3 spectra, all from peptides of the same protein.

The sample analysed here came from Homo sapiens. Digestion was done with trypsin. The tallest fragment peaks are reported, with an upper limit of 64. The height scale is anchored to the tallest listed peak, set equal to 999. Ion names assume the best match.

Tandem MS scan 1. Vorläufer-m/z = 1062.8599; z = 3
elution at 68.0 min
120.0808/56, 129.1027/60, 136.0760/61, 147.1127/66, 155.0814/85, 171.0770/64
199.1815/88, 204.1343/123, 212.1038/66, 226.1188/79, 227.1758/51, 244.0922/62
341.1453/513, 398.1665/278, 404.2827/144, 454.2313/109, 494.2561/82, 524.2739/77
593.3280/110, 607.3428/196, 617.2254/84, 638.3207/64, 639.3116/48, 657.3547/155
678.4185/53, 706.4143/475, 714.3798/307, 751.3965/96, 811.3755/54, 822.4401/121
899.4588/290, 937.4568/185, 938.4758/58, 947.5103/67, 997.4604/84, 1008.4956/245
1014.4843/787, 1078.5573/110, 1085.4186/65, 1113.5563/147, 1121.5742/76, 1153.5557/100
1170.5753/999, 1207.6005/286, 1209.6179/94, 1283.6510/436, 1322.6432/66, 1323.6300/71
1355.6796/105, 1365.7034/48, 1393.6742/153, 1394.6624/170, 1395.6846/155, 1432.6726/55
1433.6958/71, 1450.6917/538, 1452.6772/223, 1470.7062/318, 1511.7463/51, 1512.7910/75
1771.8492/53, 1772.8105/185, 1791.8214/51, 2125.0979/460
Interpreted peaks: y1 147.1127, y2 204.1343, y6 657.3547, y7 714.3798, y9 899.4588, y10 1014.4843, y11 1113.5563, y12 1170.5753, y13 1283.6510, y15 1511.7463, b6 593.3280, b7 706.4143, b10 947.5103, b11 1078.5573, b12 1207.6005, b13 1322.6432, b14 1393.6742, b15 1450.6917, y1-H2O 129.1027, y10-NH3 997.4604, y12-NH3 1153.5557, b15-H2O 1432.6726, b19-H2O 1772.8105, a7 678.4185, int. PG 155.0814, int. II-CO 199.1815, int. PN 212.1038, int. AGP 226.1188, int. II 227.1758, int. DAG 244.0922, int. DAGP 341.1453, int. PNLE 454.2313, int. PGPLEI 607.3428, int. PSGMED 617.2254
Candidates, best first: {"VPGPLEIPSGMEDAGPGADIIGVN[+0.9840]GQGPNLEGK": "98%"}

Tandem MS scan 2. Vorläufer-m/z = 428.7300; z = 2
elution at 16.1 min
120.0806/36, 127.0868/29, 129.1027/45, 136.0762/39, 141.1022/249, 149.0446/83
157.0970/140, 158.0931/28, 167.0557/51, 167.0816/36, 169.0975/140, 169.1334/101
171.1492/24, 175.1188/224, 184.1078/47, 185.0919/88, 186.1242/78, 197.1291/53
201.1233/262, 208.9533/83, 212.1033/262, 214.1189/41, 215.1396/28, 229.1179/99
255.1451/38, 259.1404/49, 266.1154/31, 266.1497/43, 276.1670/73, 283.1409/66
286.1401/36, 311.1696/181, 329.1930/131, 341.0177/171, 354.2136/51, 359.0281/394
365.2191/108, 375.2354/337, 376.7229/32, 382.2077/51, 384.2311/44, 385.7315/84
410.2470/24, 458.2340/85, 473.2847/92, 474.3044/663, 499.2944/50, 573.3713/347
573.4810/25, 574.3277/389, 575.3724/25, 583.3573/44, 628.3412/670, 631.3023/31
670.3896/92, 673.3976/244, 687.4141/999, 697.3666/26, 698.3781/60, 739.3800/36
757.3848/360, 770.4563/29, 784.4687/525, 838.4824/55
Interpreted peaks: y1 175.1188, y3 329.1930, y4 458.2340, y6 628.3412, y7 757.3848, b2 229.1179, b3 286.1401, y1-NH3 158.0931, y2-NH3 255.1451, y7-H2O 739.3800, a2 201.1233
Candidates, best first: {"VQ[+0.9840]GLEGPR": "99%"}

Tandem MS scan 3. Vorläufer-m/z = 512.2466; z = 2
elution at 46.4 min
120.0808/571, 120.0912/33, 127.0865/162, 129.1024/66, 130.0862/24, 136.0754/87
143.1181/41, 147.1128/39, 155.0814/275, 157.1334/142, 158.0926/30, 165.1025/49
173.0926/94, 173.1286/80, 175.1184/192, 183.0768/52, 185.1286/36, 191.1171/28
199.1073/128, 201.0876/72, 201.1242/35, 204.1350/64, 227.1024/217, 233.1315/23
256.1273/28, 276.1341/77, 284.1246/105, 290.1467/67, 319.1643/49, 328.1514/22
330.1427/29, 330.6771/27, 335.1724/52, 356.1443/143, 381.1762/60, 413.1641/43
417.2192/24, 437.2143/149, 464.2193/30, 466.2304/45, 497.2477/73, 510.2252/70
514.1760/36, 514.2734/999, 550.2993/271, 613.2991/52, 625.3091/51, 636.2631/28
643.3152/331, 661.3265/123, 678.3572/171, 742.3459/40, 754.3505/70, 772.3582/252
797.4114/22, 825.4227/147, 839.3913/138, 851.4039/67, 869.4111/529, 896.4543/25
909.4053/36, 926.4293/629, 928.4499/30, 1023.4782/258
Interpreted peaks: y1 175.1184, y4 417.2192, y5 514.2734, y6 643.3152, y7 772.3582, y8 869.4111, y9 926.4293, b2 155.0814, b4 381.1762, y1-NH3 158.0926, y5-NH3 497.2477, y6-H2O 625.3091, y7-H2O 754.3505, y8-H2O 851.4039, y9-NH3 909.4053, a2 127.0865, precursor 1023.4782, int. PE-CO 199.1073, int. PE 227.1024, int. GPE 284.1246, int. PEE 356.1443, int. GPEE 413.1641
Candidates, best first: {"PGPEEPGGQR": "99%"}

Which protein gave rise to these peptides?
Nestin (NES, P48681).